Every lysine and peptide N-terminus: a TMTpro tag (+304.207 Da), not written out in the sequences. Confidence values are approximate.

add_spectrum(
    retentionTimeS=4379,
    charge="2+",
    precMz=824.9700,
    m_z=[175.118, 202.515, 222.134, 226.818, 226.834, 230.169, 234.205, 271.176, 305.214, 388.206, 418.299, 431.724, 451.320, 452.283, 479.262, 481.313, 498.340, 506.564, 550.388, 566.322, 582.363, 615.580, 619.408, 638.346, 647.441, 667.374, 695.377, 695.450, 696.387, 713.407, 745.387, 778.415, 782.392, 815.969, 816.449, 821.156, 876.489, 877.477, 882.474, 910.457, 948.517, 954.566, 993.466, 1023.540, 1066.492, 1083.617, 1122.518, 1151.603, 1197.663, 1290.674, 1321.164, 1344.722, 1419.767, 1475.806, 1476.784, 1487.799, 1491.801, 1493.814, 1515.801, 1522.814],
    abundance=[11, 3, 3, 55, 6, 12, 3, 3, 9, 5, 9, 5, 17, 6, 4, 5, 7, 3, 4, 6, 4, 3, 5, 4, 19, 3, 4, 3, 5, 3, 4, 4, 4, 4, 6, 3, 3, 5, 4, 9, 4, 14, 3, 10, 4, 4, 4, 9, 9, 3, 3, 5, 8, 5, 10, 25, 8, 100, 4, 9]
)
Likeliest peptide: FNESQIQPLLR
Confidence: 0.99
Chemical formula: C68[13C]7H122N18[15N]2O21; Precursor error: -0.9 ppm; Matched intensity: 25%; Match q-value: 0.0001; Protein match: Uncharacterized protein (Bd0173, Q6MRB7); Residues: 423-433; Observed mass: 1647.925 Da; Residues whose order the peaks leave open: P8-L10
Ions assigned:
175.12  y1
271.18  y2-NH3
305.21  cleaved tag
452.28  b1
481.31  y4-NH3
498.34  y4
566.32  b2
667.37  a3
695.38  b3
782.39  b4
815.97  prec-H2O^2
816.45  prec-NH3^2
910.46  b5
954.57  y8
1023.54  b6
1083.62  y9
1151.60  b7
1197.66  y10
1344.72  b9-NH3

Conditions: Species: Bdellovibrio bacteriovorus HD100. The sample: strain: HD100 and K-12 MG1655; material: cell pellet; genotype: wild type; medium: Ca/HEPES buffer. Protease: trypsin. The mass spectrometer was Orbitrap Fusion Lumos.